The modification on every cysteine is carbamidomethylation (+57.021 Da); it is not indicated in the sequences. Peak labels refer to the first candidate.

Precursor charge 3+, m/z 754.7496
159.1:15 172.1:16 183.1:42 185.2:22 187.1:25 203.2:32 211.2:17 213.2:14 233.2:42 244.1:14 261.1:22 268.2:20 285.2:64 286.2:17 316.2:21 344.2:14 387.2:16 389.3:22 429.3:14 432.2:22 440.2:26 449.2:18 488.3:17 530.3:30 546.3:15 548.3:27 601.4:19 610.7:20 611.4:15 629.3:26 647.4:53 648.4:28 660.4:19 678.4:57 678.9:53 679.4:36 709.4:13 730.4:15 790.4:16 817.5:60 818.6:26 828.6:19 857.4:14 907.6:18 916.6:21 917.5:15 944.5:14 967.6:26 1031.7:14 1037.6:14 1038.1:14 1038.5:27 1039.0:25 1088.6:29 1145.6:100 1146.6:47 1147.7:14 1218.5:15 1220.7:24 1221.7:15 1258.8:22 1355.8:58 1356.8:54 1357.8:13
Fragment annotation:
y3: 389.3
y4: 488.3
y5: 601.4
y6: 730.4
y7: 817.5
y8: 916.6
y9: 1031.7
y10: 1088.6
y11: 1145.6
y12: 1258.8
y13: 1355.8
y13++: 678.4
b2: 261.1
b6: 709.4
b8: 907.6
b7-H2O: 790.4
a2: 233.2
y7 M+1: 818.6
y8 M+1: 917.5
y11 M+1: 1146.6
y13 M+1: 1356.8
Best candidate: FLPTYSVVPLGGDVSEIVLEK [high]
Mods: none | Elemental formula: C106H168N22O32 | Theoretical neutral mass: 2261.2195 Da | Explained intensity: 41% | Cleavages seen: 13 of 20 | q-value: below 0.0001 | Precursor neutral mass: 2261.227 Da

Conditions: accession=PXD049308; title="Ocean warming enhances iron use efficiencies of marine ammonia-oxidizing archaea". Sample species: Nitrosopumilus maritimus SCM1. Proteins were subjected to digestion with trypsin. Acquisition was done on Orbitrap Fusion. Fragment masses are of low resolution, good to about 0.5 m/z.